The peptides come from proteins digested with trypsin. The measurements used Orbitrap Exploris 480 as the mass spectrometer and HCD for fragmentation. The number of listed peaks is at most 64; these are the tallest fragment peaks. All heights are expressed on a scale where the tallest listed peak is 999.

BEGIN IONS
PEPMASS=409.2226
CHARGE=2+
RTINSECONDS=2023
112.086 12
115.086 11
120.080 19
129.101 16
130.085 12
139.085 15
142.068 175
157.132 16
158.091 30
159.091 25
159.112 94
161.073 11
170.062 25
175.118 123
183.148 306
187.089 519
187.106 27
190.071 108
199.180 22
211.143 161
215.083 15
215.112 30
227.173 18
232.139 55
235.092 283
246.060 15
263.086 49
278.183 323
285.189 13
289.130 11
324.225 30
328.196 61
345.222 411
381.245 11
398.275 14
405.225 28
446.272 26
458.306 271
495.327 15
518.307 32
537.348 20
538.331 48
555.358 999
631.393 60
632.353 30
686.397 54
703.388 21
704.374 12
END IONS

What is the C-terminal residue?
Arginine, written R.

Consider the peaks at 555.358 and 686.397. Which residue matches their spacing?
The spacing of 131.039 matches methionine (M), whose residue mass is 131.040.

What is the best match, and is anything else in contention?
1) MMPILGR | confident, 99%

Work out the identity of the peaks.
* 175.12 = y_1
* 232.14 = y_2
* 345.22 = y_3
* 458.31 = y_4
* 555.36 = y_5
* 278.18 = y_5^2
* 686.40 = y_6
* 263.09 = b_2
* 158.09 = y_1-NH3
* 215.11 = y_2-NH3
* 328.20 = y_3-NH3
* 538.33 = y_5-NH3
* 235.09 = a_2
* 183.15 = PI-CO internal
* 199.18 = IL-CO internal
* 211.14 = PI internal
* 227.17 = IL internal
* 324.23 = PIL internal
* 381.25 = PILG internal
* 112.09 = immonium R-NH3